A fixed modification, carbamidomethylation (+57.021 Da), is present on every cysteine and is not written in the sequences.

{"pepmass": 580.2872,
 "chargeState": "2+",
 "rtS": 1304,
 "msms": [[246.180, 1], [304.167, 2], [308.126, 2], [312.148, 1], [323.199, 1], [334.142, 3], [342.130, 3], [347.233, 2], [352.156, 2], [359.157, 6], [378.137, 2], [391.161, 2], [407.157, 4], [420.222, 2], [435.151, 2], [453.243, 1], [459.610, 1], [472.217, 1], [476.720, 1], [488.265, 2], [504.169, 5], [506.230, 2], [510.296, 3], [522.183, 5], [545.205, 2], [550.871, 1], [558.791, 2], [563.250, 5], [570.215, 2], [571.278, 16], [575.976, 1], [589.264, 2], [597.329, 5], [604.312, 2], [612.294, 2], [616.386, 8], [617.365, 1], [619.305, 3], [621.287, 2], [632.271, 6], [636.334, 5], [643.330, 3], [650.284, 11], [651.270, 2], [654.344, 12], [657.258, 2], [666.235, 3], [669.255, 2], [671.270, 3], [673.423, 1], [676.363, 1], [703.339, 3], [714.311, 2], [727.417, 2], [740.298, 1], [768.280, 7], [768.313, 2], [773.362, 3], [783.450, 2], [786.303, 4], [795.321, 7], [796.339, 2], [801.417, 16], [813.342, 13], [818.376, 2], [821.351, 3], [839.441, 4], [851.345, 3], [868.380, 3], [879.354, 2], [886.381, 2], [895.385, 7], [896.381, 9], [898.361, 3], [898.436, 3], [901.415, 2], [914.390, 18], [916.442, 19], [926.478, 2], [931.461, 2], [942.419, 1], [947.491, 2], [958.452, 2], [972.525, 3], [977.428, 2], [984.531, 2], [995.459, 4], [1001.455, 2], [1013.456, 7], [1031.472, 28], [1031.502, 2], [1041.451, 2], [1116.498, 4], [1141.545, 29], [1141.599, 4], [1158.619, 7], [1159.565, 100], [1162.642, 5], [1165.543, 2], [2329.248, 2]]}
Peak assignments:
m/z 246.180: y2 +VK
m/z 347.233: y3 +T
m/z 510.296: y4 +Y
m/z 597.329: y5 +S
m/z 654.344: y6 +G
m/z 801.417: y7 +F
m/z 916.442: y8 +D
m/z 1031.472: y9 +D
m/z 359.157: b3 +KDD
m/z 506.230: b4 +F
m/z 563.250: b5 +G
m/z 650.284: b6 +S
m/z 813.342: b7 +Y
m/z 914.390: b8 +T
m/z 1013.456: b9 +V
m/z 636.334: y6-H2O
m/z 898.436: y8-H2O
m/z 342.130: b3-NH3
m/z 632.271: b6-H2O
m/z 795.321: b7-H2O
m/z 896.381: b8-H2O
m/z 995.459: b9-H2O
m/z 571.278: precursor-H2O^2
m/z 1159.565: precursor
m/z 308.126: internal GSY
m/z 407.157: internal DFGS
m/z 435.151: internal DDFG
Best match: KDDFGSYTVK
Confidence: 0.99
Modified residues: none; Elemental formula: C52H78N12O18; Calculated mass: 1158.5557 Da; Mass error: +3.6 ppm; Bond coverage: 9 of 9

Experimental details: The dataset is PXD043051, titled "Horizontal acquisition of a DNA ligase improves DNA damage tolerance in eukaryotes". Taxon: Adineta vaga. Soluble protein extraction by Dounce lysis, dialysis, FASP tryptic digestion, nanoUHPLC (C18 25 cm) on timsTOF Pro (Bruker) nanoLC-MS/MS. Proteins were cut into peptides with trypsin. Instrument used: timsTOF Pro.